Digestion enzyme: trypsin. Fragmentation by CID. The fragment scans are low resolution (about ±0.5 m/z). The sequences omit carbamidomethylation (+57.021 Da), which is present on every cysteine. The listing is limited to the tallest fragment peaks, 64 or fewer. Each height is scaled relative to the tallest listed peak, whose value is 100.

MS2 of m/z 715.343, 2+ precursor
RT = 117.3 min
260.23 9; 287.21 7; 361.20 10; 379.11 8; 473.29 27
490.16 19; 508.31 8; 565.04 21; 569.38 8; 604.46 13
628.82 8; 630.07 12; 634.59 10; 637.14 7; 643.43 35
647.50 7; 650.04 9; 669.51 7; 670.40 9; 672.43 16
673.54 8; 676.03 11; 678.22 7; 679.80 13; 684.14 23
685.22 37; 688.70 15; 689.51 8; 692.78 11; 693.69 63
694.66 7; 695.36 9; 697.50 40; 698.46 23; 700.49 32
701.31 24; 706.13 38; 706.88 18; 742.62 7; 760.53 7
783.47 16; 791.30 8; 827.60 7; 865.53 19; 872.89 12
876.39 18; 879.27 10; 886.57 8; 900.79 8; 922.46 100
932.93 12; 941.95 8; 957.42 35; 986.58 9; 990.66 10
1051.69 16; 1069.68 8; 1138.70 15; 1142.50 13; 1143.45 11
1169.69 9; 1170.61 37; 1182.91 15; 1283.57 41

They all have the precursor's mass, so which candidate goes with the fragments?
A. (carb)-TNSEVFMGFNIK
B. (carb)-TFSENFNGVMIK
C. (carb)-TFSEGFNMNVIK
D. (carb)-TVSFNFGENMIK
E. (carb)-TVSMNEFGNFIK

Answer C: (carb)-TFSEGFNMNVIK. The number of matched b and y ions is 4 for A, 11 for B, 15 for C, 5 for D and 4 for E.

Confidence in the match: 0.90
Fragment annotation: y2 +IK (260.23); y4 +NV (473.29); y5 +M (604.46); y7 +FN (865.53); y8 +G (922.46); y9 +E (1051.69); y10 +S (1138.70); y11 2+ +F (643.43); b3 +(carb)-TFS (379.11); b4 +E (508.31); b5 +G (565.04); b8 +FNM (957.42); b10 +NV (1170.61); b11 +I (1283.57); b3-H2O (361.20); b4-H2O (490.16); precursor-H2O 2+ (706.13)